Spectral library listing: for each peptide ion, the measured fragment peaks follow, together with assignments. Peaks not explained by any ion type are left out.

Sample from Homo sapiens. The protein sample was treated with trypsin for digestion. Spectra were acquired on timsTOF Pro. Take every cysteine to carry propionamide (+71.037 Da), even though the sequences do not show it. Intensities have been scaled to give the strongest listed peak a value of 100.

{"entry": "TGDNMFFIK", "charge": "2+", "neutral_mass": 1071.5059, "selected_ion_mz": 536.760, "mz_array": [230.077, 260.196, 274.103, 361.119, 370.137, 371.121, 393.158, 407.267, 426.185, 501.177, 508.187, 540.223, 554.334, 648.244, 666.263, 685.374, 782.384, 799.414, 914.438, 954.436, 971.464], "intensity_array": [11, 18, 9, 15, 8, 14, 17, 64, 11, 10, 11, 18, 79, 15, 11, 63, 12, 32, 58, 17, 100], "label": ["internal DN", "y2", "b3", "internal DNM", "b4-H2O", "b4-NH3", "internal NMF", "y3", "internal MFF", "b5-H2O", "internal DNMF", "internal NMFF", "y4", "b6-H2O", "b6", "y5", "y6-NH3", "y6", "y7", "y8-NH3", "y8"]}
Match confidence: 99%

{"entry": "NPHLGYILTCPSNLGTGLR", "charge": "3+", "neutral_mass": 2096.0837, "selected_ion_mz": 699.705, "mz_array": [345.226, 372.185, 446.275, 448.757, 449.243, 457.756, 462.250, 471.236, 496.272, 503.296, 505.277, 544.779, 586.779, 616.385, 654.337, 682.327, 730.420, 795.413, 799.451, 817.449, 896.487, 908.495, 914.504, 991.539, 992.542, 1009.543, 1088.551, 1183.594, 1189.593], "intensity_array": [3, 3, 7, 3, 5, 17, 8, 4, 9, 31, 5, 23, 3, 15, 5, 27, 14, 33, 4, 24, 7, 19, 100, 7, 9, 10, 14, 9, 7], "label": ["y3", "internal SNLG", "y4", "y9-H2O(2+)", "y9-NH3(2+)", "y9(2+)", "b4", "internal HLGY", "b9-H2O(2+)", "y5", "b9(2+)", "y10(2+)", "y11-NH3(2+)", "y6", "a6", "b6", "y7", "b7", "y8-H2O", "y8", "y9-H2O", "b8", "y9", "b9-H2O", "b9-H2O+i", "b9", "y10", "b10", "y11"]}
Match confidence: 99%

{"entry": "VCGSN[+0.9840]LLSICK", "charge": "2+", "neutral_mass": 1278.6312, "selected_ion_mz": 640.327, "mz_array": [321.159, 488.251, 521.274, 590.792, 631.809, 634.359, 747.446, 862.472, 949.495, 1006.521], "intensity_array": [13, 10, 30, 47, 9, 63, 8, 26, 26, 100], "label": ["y2", "internal LSIC", "y4", "y10(2+)", "prec-NH3(2+)", "y5", "y6", "y7", "y8", "y9"]}
Match confidence: 99%